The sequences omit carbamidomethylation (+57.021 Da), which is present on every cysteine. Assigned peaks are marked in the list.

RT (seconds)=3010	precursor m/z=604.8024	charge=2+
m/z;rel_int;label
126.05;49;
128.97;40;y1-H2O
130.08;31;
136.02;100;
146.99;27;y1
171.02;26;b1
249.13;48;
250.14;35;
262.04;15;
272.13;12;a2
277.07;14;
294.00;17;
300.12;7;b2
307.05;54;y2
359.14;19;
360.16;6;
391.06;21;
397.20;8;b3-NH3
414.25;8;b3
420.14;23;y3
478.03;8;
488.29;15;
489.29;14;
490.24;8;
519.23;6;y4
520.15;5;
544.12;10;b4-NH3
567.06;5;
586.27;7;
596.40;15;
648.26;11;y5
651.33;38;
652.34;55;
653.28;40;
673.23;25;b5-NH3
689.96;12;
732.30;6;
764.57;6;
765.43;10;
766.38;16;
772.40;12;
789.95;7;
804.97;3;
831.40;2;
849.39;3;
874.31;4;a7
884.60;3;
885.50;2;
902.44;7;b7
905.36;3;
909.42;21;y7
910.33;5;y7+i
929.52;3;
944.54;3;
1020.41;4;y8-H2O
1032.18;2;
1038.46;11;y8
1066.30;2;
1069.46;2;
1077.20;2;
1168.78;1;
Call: (ac)-KENFEVLCK (85%)
Mods: acetylation on the N-terminus; Formula: C53H85N13O17S; Calculated mass: 1207.5907 Da; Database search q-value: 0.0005; Organism: Bos taurus

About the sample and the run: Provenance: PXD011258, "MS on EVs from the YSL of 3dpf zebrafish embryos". The biological source of the sample is Danio rerio. Embryos dissociated with collagenase I; exosomes isolated from supernatant by ultracentrifugation; GFP-trap enrichment; nanoLC C18 100 min gradient on Orbitrap Fusion, HCD with ion trap MS2. Proteins were cut into peptides with trypsin. Mass spectrometer: LTQ Orbitrap. Fragmentation method: HCD. Expect fragment mass errors of up to 0.5 m/z.